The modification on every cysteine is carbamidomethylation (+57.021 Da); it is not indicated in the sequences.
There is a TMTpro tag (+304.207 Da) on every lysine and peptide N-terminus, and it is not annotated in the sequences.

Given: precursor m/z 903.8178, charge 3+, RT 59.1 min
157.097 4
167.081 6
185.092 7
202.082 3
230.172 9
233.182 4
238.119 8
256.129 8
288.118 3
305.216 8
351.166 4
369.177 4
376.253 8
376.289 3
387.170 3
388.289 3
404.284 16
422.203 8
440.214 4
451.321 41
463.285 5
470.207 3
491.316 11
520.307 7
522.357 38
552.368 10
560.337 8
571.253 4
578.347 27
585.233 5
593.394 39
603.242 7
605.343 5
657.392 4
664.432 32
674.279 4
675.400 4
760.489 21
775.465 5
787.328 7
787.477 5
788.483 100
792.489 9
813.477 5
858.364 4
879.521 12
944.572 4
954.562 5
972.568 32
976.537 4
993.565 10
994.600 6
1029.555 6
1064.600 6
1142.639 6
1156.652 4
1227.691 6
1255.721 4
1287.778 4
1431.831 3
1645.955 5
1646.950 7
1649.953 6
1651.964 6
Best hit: VSSPLPSPSAMTDAANSQAAAK, probability 99%
Modified residues: only the fixed ones
Molecular formula: C103[13C]14H195N27[15N]4O39S
Calculated monoisotopic mass: 2708.4300 Da
Intensity explained: 78%
Bonds covered: 16 of 21
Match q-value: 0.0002
Protein match: Transcriptional repressor p66-beta (GATAD2B, Q8WXI9)
Neutral mass: 2708.432 Da
Residues whose order the peaks leave open: P6-S7, P8-S9, M11-A14
What each peak is: {"SP-CO internal": 157.097, "SP-H2O internal": 167.081, "SP internal": 185.092, "NS internal": 202.082, "PSA-H2O internal": 238.119, "PSA internal": 256.129, "TDA internal": 288.118, "intact tag": 305.216, "PSPS internal": 369.177, "a1": 376.289, "PSAM internal": 387.170, "b1": 404.284, "PSPSA internal": 440.214, "y1": 451.321, "b2": 491.316, "y2": 522.357, "b3-H2O": 560.337, "PSPSAM internal": 571.253, "b3": 578.347, "y3": 593.394, "PSAMTD internal": 603.242, "b4-H2O": 657.392, "y4": 664.432, "b4": 675.400, "a5": 760.489, "y5-NH3": 775.465, "b5": 788.483, "y5": 792.489, "y6": 879.521, "a7": 944.572, "b7-H2O": 954.562, "b7": 972.568, "y7-NH3": 976.537, "y7": 993.565, "y8": 1064.600, "b9": 1156.652, "b10": 1227.691}

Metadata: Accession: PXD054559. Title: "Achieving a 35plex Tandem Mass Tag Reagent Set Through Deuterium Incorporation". The biological source of the sample is Homo sapiens. Sample details: material: cells. The protease used was trypsin. Fragmentation was done with HCD.